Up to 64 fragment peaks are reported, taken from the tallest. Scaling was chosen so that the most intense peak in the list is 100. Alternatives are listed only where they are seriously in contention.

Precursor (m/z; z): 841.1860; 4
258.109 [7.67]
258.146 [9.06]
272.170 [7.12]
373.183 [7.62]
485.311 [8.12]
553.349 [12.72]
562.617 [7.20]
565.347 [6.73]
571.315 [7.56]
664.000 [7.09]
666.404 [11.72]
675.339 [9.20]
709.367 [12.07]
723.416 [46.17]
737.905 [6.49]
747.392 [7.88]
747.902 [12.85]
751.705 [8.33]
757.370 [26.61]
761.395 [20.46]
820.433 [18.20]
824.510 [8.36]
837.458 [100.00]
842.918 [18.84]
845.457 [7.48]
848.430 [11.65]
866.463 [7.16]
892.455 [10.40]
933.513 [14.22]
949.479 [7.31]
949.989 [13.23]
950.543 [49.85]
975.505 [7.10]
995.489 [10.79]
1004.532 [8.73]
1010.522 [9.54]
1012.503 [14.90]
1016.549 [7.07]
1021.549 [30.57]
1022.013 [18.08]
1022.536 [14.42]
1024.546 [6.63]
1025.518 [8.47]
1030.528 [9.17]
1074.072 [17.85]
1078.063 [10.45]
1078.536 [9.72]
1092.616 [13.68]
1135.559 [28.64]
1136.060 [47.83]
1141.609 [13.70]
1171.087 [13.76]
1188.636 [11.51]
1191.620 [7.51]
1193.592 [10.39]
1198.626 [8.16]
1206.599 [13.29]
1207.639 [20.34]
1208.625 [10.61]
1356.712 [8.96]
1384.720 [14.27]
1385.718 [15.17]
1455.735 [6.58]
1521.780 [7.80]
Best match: [Gln->pyro-Glu]-QAVPLHREQVGWHYVNSGIDAALNGTYRVK (prob. 99%)
PTMs: cyclisation to pyroglutamate on the N-terminus
Chemical formula: C151H229N45O43
Precursor error: +1.0 ppm
Intensity explained: 65%
Source protein: Putative Nitrite oxidoreductase, alpha subunit (NITMOv2_4538, A0A0K2GJY5)
Taxon: Nitrospira moscoviensis
Neutral mass: 3360.715 Da
Order not fixed by the main ion series: Q1-V10, S17-I19, Y27-K30
Labelled peaks:
258.109 [7.67] <internal EQ>
258.146 [9.06] <internal SGI>
272.170 [7.12] <?>
373.183 [7.62] <?>
485.311 [8.12] <?>
553.349 [12.72] <?>
562.617 [7.20] <?>
565.347 [6.73] <y4>
571.315 [7.56] <b10++>
664.000 [7.09] <?>
666.404 [11.72] <y5>
675.339 [9.20] <?>
709.367 [12.07] <?>
723.416 [46.17] <y6>
737.905 [6.49] <?>
747.392 [7.88] <?>
747.902 [12.85] <?>
751.705 [8.33] <?>
757.370 [26.61] <b20+++>
761.395 [20.46] <b13++>
820.433 [18.20] <y7-NH3>
824.510 [8.36] <?>
837.458 [100.00] <y7>
842.918 [18.84] <b14++>
845.457 [7.48] <?>
848.430 [11.65] <?>
866.463 [7.16] <?>
892.455 [10.40] <b15++>
933.513 [14.22] <y8-NH3>
949.479 [7.31] <b16++>
949.989 [13.23] <b16++ 13C>
950.543 [49.85] <y8>
975.505 [7.10] <?>
995.489 [10.79] <?>
1004.532 [8.73] <?>
1010.522 [9.54] <?>
1012.503 [14.90] <b18-H2O++>
1016.549 [7.07] <?>
1021.549 [30.57] <?>
1022.013 [18.08] <?>
1022.536 [14.42] <?>
1024.546 [6.63] <b9-H2O>
1025.518 [8.47] <b9-NH3>
1030.528 [9.17] <?>
1074.072 [17.85] <?>
1078.063 [10.45] <b19++>
1078.536 [9.72] <?>
1092.616 [13.68] <y10>
1135.559 [28.64] <b20++>
1136.060 [47.83] <b20++ 13C>
1141.609 [13.70] <b10>
1171.087 [13.76] <b21++>
1188.636 [11.51] <?>
1191.620 [7.51] <?>
1193.592 [10.39] <?>
1198.626 [8.16] <b11>
1206.599 [13.29] <b22++>
1207.639 [20.34] <y11>
1208.625 [10.61] <?>
1356.712 [8.96] <a12>
1384.720 [14.27] <b12>
1385.718 [15.17] <b12 13C>
1455.735 [6.58] <?>
1521.780 [7.80] <b13>

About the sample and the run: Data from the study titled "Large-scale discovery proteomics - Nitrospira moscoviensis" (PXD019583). Species of origin: Nitrospira moscoviensis. The sample: strain: M-1; genome: NZ_CP011801.1; material: cells; medium: NOB mineral salts medium with nitrite; setting: membrane bioreactor, steady state; extract: membrane protein fraction (DDM solubilised). Protein cleavage by trypsin. The instrument used was Q Exactive.